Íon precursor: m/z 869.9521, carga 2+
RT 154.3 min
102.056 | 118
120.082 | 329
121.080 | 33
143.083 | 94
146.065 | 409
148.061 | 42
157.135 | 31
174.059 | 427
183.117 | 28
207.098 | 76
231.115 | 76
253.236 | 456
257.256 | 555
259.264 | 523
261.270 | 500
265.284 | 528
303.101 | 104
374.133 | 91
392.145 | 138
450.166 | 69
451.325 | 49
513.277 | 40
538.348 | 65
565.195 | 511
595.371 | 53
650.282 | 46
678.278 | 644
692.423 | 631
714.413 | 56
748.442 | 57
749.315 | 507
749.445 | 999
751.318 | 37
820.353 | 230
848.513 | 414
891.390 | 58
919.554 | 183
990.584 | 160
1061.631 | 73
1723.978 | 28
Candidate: (ac)-MEFDLAAAVGPGSK(tmtpro) [high]
Formula: C71[13C]7H124N16[15N]2O24S | Calculated mass: 1737.8932 Da | Error: -2.0 ppm | Matched intensity: 66% | Cleavages seen: 12 of 13 | Organism: Cricetulus griseus | Measured neutral mass: 1737.890 Da | Residues whose order the peaks leave open: S13-K14
Identified fragments:
102.056 | 118 <immonium E>
120.082 | 329 <immonium F>
121.080 | 33 <n/a>
143.083 | 94 <n/a>
146.065 | 409 <a1>
148.061 | 42 <n/a>
157.135 | 31 <n/a>
174.059 | 427 <b1>
183.117 | 28 <n/a>
207.098 | 76 <n/a>
231.115 | 76 <n/a>
253.236 | 456 <n/a>
257.256 | 555 <n/a>
259.264 | 523 <n/a>
261.270 | 500 <n/a>
265.284 | 528 <n/a>
303.101 | 104 <b2>
374.133 | 91 <int. EFD-H2O>
392.145 | 138 <int. EFD>
450.166 | 69 <b3>
451.325 | 49 <n/a>
513.277 | 40 <n/a>
538.348 | 65 <y2>
565.195 | 511 <b4>
595.371 | 53 <y3>
650.282 | 46 <a5>
678.278 | 644 <b5>
692.423 | 631 <y4>
714.413 | 56 <n/a>
748.442 | 57 <n/a>
749.315 | 507 <b6>
749.445 | 999 <y5>
751.318 | 37 <n/a>
820.353 | 230 <b7>
848.513 | 414 <y6>
891.390 | 58 <b8>
919.554 | 183 <y7>
990.584 | 160 <y8>
1061.631 | 73 <y9>
1723.978 | 28 <n/a>

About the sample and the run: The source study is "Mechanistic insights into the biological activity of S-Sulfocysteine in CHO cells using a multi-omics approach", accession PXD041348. Taxonomy: Cricetulus griseus. Experimental condition: run type: fraction series; strain: CHO-K1 GS; material: cells; extract: tryptic peptides, high pH reversed-phase fraction; fraction: fraction 3. The protein sample was treated with trypsin for digestion. The instrument used was timsTOF Pro.